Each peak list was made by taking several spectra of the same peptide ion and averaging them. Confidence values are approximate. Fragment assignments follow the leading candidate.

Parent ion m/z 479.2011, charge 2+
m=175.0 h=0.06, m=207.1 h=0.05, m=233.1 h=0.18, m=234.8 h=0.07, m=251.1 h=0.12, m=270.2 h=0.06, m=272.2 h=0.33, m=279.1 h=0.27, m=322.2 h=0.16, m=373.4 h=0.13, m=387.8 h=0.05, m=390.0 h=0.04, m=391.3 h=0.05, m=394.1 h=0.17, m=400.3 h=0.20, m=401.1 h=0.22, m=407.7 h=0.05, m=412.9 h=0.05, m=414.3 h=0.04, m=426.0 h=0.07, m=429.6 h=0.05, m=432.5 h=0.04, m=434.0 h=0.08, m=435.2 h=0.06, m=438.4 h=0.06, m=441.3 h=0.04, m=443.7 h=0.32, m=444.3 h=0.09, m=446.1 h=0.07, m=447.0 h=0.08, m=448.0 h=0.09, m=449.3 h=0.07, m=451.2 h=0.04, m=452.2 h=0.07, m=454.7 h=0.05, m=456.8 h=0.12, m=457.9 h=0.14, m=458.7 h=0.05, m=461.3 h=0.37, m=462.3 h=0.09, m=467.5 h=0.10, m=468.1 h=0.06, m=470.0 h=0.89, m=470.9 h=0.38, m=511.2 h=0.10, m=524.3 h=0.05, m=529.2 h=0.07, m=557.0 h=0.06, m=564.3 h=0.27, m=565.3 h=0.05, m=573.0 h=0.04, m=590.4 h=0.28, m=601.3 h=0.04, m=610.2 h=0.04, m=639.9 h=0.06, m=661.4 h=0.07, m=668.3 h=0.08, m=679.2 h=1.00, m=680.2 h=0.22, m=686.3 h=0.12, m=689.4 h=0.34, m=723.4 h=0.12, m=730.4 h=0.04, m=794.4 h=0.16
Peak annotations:
y2 +PR 272.2
y3 +E 401.1
y4 +Y 564.3
y5 +D 679.2
y6 +D 794.4
b2 +YD 279.1
b3 +D 394.1
b5 +YE 686.3
y5-H2O 661.4
b5-H2O 668.3
a2 251.1
a4 529.2
prec-H2O²⁺ 470.0
y4+i 565.3
y5+i 680.2
Suggested sequence: YDDYEPR
P(correct): 99%
Mods: none
Calculated mass: 956.3876 Da
Explained intensity: 45%
From protein: Splicing factor U2AF 59 kDa subunit (prp2, P36629)
Protein positions: 82-88

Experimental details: The biological source of the sample is Schizosaccharomyces pombe. Acquired with CID fragmentation. Expect fragment mass errors of up to 0.5 m/z.